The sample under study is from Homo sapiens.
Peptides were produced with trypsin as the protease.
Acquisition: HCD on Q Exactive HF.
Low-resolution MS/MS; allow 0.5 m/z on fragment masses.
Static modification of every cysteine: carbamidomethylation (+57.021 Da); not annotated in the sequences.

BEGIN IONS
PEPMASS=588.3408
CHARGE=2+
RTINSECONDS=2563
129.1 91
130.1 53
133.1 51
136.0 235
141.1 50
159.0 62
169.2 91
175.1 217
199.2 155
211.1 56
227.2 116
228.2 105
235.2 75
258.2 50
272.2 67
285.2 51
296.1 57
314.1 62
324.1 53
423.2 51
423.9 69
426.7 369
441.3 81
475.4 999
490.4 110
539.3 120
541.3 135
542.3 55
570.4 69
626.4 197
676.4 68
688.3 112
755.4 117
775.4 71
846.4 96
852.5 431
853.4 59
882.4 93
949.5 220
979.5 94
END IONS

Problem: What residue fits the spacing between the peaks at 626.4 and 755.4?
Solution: Peak-to-peak difference 129.0; matches glutamate (E), residue mass 129.0.

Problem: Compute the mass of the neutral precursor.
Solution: The neutral mass is 1174.667 Da, from (m/z − 1.00728) × 2.

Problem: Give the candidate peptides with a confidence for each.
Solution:
* LLPPESPGPLR (high, 99%)

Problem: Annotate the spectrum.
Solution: y1 = 175.1; y5 = 539.3; y6 = 626.4; y7 = 755.4; y8 = 852.5; y8 2+ = 426.7; y9 = 949.5; y9 2+ = 475.4; b2 = 227.2; b3 = 324.1; a2 = 199.2; y8 isotope = 853.4

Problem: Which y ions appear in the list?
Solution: y1, y5, y6, y7, y8 and y9.

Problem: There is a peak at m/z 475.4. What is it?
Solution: You are looking at y9 2+ at m/z 475.4, which corresponds to the last 9 residues (PPESPGPLR), charge 2+.